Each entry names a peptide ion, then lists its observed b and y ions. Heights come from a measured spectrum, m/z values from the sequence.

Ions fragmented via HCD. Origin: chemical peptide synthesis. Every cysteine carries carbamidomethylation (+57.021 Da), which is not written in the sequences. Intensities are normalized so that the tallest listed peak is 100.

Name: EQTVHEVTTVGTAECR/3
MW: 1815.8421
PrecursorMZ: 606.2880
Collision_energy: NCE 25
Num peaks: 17
175.119 7 y1
318.642 4 y5^2+
335.150 5 y2
347.153 7 y6^2+
462.725 4 b8^2+
464.192 15 y3
513.249 6 b9^2+
535.229 17 y4
591.293 4 b11^2+
636.277 21 y5
693.298 100 y6
780.378 4 y14^2+
792.367 10 y7
823.394 6 b7
893.415 6 y8
924.442 7 b8
1025.490 9 b9

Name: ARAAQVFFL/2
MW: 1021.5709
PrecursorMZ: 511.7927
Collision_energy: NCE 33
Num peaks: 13
132.102 14 y1
228.146 1 b2
249.643 6 b5^2+
279.170 37 y2
299.177 7 b6^2+
299.183 7 b3
370.220 2 b4
372.711 1 b7^2+
426.239 1 y3
498.278 28 b5
597.347 78 b6
744.415 100 b7
891.484 21 b8

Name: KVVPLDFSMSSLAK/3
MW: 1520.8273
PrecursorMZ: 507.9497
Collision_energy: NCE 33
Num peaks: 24
147.113 18 y1
212.650 1 b4^2+
218.150 24 y2
228.171 4 b2
318.673 3 y6^2+
326.705 1 b6^2+
327.239 67 b3
331.234 10 y3
418.266 21 y4
424.292 28 b4
435.723 3 y8^2+
443.755 1 b8^2+
505.298 85 y5
537.376 19 b5
598.305 3 y11^2+
636.339 74 y6
652.403 100 b6
688.368 6 b13^2+
723.371 92 y7
799.471 16 b7
870.439 18 y8
886.503 10 b8
985.466 15 y9
1098.550 1 y10

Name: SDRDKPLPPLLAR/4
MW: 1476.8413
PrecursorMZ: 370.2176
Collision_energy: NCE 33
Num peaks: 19
175.119 53 y1
180.124 2 y3^2+
203.066 2 b2
246.156 46 y2
303.831 3 b8^3+
336.182 4 b9^3+
350.175 33 b6^2+
359.240 89 y3
406.717 100 b7^2+
455.243 33 b8^2+
472.324 18 y4
474.194 17 b4
503.769 5 b9^2+
560.311 3 b10^2+
569.377 11 y5
602.289 15 b5
699.342 9 b6
812.426 5 b7
909.479 2 b8

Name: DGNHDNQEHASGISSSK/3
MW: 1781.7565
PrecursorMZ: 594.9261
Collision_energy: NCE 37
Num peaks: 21
147.113 60 y1
234.145 57 y2
321.177 35 y3
408.209 52 y4
424.158 14 b4
437.225 25 y9^2+
524.197 60 b9^2+
539.184 27 b5
559.716 23 b10^2+
578.314 24 y6
603.232 12 b11^2+
631.743 32 b12^2+
653.227 23 b6
665.346 86 y7
680.310 9 y13^2+
688.285 10 b13^2+
736.384 100 y8
748.840 8 y14^2+
781.286 26 b7
873.442 23 y9
910.329 84 b8

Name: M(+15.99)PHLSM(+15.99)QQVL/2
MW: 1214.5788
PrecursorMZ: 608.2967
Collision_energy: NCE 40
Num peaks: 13
132.102 34 y1
231.170 38 y2
245.095 35 b2
291.639 16 b5^2+
365.157 38 b6^2+
382.154 52 b3
429.186 55 b7^2+
493.215 9 b8^2+
495.238 51 b4
582.270 80 b5
729.306 100 b6
857.364 40 b7
985.423 13 b8

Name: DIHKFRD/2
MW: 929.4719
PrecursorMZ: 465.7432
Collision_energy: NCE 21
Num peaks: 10
134.045 17 y1
229.118 6 b2
351.688 93 y5^2+
366.177 13 b3
399.224 13 b6^2+
408.230 100 y6^2+
437.214 19 y3
494.272 11 b4
565.309 26 y4
702.368 9 y5

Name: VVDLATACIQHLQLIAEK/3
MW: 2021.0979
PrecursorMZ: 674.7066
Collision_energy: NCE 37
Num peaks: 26
147.113 48 y1
199.144 69 b2
276.155 25 y2
314.171 100 b3
347.193 78 y3
427.255 6 b4
460.277 26 y4
476.285 4 y8^2+
498.292 2 b5
573.361 16 y5
596.856 4 y10^2+
676.871 14 y11^2+
701.419 20 y6
712.390 12 y12^2+
762.914 14 y13^2+
798.432 7 y14^2+
814.503 21 y7
854.974 3 y15^2+
912.488 10 y16^2+
951.562 31 y8
1079.621 20 y9
1192.705 11 y10
1352.735 10 y11
1423.773 7 y12
1524.820 5 y13
1595.857 2 y14